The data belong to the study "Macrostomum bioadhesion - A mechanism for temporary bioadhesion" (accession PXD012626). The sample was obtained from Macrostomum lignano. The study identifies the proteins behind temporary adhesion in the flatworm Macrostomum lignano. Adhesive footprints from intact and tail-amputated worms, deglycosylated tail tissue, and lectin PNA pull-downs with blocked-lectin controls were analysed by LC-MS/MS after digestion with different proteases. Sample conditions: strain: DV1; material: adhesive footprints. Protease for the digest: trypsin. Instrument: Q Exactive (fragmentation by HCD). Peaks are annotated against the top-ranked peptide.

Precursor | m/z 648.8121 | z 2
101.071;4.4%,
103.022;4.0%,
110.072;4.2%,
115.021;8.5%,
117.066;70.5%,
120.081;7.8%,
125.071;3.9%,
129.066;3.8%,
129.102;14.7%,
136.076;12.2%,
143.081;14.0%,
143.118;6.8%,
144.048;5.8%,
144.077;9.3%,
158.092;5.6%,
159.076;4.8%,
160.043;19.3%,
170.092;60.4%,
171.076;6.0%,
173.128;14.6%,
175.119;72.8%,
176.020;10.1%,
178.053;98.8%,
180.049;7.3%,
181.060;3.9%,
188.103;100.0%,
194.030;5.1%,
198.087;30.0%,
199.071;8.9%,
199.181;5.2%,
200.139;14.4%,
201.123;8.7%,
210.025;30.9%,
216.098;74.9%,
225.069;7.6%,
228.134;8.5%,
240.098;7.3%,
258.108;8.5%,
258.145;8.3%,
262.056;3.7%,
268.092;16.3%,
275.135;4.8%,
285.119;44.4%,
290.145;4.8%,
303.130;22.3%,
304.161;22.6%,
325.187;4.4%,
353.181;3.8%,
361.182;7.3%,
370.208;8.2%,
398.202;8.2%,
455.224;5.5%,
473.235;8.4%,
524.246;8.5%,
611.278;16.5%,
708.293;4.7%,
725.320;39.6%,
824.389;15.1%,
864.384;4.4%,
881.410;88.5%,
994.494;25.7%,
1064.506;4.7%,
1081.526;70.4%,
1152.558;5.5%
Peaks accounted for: 175.119 y1+ +R | 290.145 y2+ +D | 361.182 y3+ +A | 524.246 y4+ +Y | 611.278 y5+ +S | 725.320 y6+ +N | 824.389 y7+ +V | 881.410 y8+ +G | 994.494 y9+ +L | 1081.526 y10+ +S | 1152.558 y11+ +A | 216.098 b2+ +[Carbamidomethyl]-SA | 303.130 b3+ +S | 473.235 b5+ +LG | 158.092 y1-NH3+ | 708.293 y6-NH3+ | 864.384 y8-NH3+ | 1064.506 y10-NH3+ | 198.087 b2-H2O+ | 285.119 b3-H2O+ | 398.202 b4-H2O+ | 455.224 b5-H2O+ | 117.066 a1+ | 188.103 a2+ | 275.135 a3+ | 159.076 AS internal | 173.128 SL-CO internal | 201.123 SL internal | 258.145 SLG internal | 136.076 imm. Y
Ranking:
1. [Carbamidomethyl]-SASLGVNSYADR (80%)
Measured neutral mass: 1295.610 Da